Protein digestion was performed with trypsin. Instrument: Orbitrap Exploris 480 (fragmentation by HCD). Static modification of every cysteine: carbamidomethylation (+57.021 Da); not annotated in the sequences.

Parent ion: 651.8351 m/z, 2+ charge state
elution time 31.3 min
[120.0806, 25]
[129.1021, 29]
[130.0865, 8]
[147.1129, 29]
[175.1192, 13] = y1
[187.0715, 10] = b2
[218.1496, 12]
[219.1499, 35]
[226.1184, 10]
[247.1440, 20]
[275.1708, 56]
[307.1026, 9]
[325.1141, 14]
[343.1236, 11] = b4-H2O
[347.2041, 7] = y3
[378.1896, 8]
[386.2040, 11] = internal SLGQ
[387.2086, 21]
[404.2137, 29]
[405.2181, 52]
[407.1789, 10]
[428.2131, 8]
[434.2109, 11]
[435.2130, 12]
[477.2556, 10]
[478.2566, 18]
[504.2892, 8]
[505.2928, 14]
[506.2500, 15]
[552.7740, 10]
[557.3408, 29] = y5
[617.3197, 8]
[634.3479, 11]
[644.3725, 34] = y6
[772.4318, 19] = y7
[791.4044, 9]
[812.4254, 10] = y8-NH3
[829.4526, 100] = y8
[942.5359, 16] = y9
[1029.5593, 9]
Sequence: EGSSLGQSPLATR, secure, 99%
Backbone bonds with an ion: 8 of 12
Observed mass: 1301.656 Da
Order not shown by the fragments: E1-G2, P9-L10, A11-T12